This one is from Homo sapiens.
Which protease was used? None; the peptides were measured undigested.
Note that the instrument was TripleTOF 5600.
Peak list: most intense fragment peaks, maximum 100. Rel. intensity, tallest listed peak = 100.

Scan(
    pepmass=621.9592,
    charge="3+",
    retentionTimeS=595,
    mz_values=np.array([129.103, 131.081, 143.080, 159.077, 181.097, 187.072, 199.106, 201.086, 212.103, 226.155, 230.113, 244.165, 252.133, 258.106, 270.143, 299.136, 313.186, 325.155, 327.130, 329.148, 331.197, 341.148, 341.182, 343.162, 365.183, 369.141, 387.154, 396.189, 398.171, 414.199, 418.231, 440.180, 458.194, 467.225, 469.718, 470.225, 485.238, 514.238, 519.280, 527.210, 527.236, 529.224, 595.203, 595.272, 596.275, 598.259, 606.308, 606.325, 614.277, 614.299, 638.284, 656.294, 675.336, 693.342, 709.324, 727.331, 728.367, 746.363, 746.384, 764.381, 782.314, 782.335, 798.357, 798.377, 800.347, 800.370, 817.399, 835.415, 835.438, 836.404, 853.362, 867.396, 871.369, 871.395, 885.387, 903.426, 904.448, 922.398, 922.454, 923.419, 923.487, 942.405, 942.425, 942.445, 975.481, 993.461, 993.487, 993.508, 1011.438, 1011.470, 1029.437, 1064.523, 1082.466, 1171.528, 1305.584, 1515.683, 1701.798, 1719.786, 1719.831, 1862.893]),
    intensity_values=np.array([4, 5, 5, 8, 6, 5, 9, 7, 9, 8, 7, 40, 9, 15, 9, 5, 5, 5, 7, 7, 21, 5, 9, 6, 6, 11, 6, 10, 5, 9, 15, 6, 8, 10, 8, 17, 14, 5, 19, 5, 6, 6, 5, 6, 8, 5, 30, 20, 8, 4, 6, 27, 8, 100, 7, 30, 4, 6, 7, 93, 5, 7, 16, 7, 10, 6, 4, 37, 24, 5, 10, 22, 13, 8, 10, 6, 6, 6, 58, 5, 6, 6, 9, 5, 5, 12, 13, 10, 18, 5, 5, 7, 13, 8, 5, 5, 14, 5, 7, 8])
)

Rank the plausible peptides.
GSPTAAEGEAASAASSTSSPK
Certainty: confident

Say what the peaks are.
129.103	y1-H2O
131.081	internal AS-CO
143.080	internal AA
159.077	internal AS
181.097	internal PT-H2O
187.072	internal EG
199.106	internal PT
201.086	internal AE
212.103	internal AAS-H2O
226.155	y2-H2O
230.113	internal AAS
244.165	y2
252.133	internal PTA-H2O
270.143	internal PTA
313.186	y3-H2O
325.155	b4-H2O
329.148	internal AAEG
331.197	y3
341.182	internal PTAA
343.162	b4
387.154	internal AEGE
396.189	b5-H2O
414.199	b5
418.231	y4
467.225	b6-H2O
470.225	internal PTAAE
485.238	b6
519.280	y5
596.275	b7-H2O
606.308	y6
614.277	b7
675.336	y7-H2O
693.342	y7
746.363	y8-H2O
764.381	y8
782.335	b9-H2O
800.347	b9
817.399	y9-H2O
835.415	y9
853.362	b10-H2O
871.369	b10
904.448	y10-H2O
922.454	y10
942.425	b11
975.481	y11-H2O
993.487	y11
1011.438	b12-H2O
1029.437	b12
1064.523	y12
1082.466	b13-H2O
1171.528	b14
1515.683	b18-H2O
1701.798	y19-H2O
1719.786	y19

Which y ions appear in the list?
y2, y3, y4, y5, y6, y7, y8, y9, y10, y11, y12 and y19.

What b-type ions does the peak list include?
b4, b5, b6, b7, b9, b10, b11, b12 and b14.

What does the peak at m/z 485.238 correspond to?
The ion b6 accounts for m/z 485.238: the first 6 residues (GSPTAA), charge 1+.